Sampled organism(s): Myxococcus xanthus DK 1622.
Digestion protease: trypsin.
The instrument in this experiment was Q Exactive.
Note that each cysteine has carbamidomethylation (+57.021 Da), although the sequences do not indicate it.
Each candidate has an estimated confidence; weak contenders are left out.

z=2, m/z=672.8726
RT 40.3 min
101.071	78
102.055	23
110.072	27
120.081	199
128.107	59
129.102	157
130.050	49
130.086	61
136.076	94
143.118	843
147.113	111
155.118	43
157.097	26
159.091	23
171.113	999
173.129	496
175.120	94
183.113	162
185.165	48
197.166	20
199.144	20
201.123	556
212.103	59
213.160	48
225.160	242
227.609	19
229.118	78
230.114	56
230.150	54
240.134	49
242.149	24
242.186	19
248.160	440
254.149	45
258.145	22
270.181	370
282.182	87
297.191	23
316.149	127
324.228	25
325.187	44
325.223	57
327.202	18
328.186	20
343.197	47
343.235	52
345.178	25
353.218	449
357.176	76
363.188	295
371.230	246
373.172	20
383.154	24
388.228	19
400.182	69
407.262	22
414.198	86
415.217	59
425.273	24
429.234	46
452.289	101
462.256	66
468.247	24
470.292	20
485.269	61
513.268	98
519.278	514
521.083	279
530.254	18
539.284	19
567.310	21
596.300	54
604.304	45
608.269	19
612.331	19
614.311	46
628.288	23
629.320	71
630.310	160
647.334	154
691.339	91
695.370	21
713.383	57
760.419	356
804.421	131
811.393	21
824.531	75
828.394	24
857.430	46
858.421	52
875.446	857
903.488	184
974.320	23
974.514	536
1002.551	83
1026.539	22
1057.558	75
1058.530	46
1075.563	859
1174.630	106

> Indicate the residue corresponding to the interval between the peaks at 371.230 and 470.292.
Delta = 99.062; match: valine (V) (residue mass 99.068).

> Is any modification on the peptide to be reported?
No, none.

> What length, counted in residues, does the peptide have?
It has 13 residues.

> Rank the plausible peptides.
1) GLVTVDLQGVDTK (very strong)

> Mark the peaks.
101.071 immonium Q
129.102 y1-18
130.086 y1-17
143.118 a2
147.113 y1
157.097 int. GV
171.113 b2
173.129 int. VT-28
183.113 int. VT-18
185.165 int. LV-28
201.123 int. VT
213.160 int. LV
229.118 int. DL
230.150 y2-18
242.149 int. LQ
242.186 a3
248.160 y2
270.181 b3
316.149 int. TVD
328.186 int. VDL
343.235 a4
345.178 y3-18
353.218 b4-18
357.176 int. DLQ
363.188 y3
371.230 b4
373.172 int. GVDT
400.182 int. QGVD
414.198 int. DLQG
415.217 int. VTVD
429.234 int. TVDL
452.289 b5-18
462.256 y4
470.292 b5
519.278 y5
567.310 b6-18
629.320 y6-18
630.310 y6-17
647.334 y6
760.419 y7
857.430 y8-18
858.421 y8-17
875.446 y8
974.514 y9
1057.558 y10-18
1058.530 y10-17
1075.563 y10
1174.630 y11

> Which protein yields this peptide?
Lipoprotein (MXAN_0659, Q1DEJ6), residues 143 to 155.

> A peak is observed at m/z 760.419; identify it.
It is y7 at m/z 760.419: the last 7 residues (LQGVDTK), charge 1+.